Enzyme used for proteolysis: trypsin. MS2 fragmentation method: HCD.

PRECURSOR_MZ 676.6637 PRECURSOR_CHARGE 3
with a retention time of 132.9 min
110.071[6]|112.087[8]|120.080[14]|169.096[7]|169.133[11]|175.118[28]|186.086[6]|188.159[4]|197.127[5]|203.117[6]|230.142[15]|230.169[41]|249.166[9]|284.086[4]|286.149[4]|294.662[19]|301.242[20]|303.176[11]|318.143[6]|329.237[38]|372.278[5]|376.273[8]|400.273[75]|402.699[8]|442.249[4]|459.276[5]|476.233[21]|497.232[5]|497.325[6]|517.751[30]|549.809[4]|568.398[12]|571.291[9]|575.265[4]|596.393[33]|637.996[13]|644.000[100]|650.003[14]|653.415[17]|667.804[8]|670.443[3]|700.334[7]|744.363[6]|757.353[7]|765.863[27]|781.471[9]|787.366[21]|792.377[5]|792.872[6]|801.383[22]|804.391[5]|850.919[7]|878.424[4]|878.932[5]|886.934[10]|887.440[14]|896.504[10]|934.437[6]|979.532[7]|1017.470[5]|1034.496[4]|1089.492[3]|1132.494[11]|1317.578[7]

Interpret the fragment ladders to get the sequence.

Precursor m/z 676.6637, charge 3+, neutral mass 2026.969 Da.

Stepping through the y ions from the C-terminus, beginning from water plus a proton (19.018):
y1 175.118: +156.100 = R
y2 303.176: +128.058 = Q
y3 459.276: +156.100 = R
y 804.391: +345.115 = an unresolved gap
Spacing between the final y ion and MH+: 1223.59 = an unresolved gap

Starting from a proton (1.007), the b series reads from the N-terminus:
b1 329.237: +328.230 = V with the terminal +229.16
b2 400.273: +71.036 = A
b3 497.325: +97.052 = P
b4 596.393: +99.068 = V
b5 653.415: +57.022 = G
b6 781.471: +128.056 = Q
b7 896.504: +115.033 = D

Given the precursor mass, the b ion at 896.504 and the y ion at 804.391 break bonds that are 328.09 apart: an unresolved gap

Partial sequence: (tmt)-VAPVGQD[328.09][345.115]RQR.

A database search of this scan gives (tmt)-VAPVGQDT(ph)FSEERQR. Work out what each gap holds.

T(ph)F weighs 328.082, for the gap of 328.09.
SEE weighs 345.117, for the gap of 345.115.
The whole peptide comes to 2026.968 Da, against 2026.969 measured.

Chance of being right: 99%
Peak identities:
112.087: imm. R-NH3
120.080: imm. F
169.096: AP internal
169.133: PV-CO internal
175.118: y1+
186.086: GQ internal
197.127: PV internal
230.142: y3++
230.169: whole tag
286.149: y2-NH3+
294.662: y4++
301.242: a1+
303.176: y2+
329.237: b1+
372.278: a2+
400.273: b2+
402.699: y6++
442.249: y3-NH3+
459.276: y3+
476.233: y7++
497.232: PVGQD internal
497.325: b3+
517.751: y8-H3PO4++
568.398: a4+
571.291: y4-NH3+
575.265: y9-H3PO4++
596.393: b4+
644.000: precursor-H3PO4+++
653.415: b5+
667.804: y11-H3PO4++
700.334: y5-NH3+
765.863: y13-H3PO4++
781.471: b6+
787.366: y6-NH3+
801.383: y14-H3PO4++
804.391: y6+
896.504: b7+
934.437: y7-NH3+
979.532: b8-H3PO4+
1034.496: y8-H3PO4+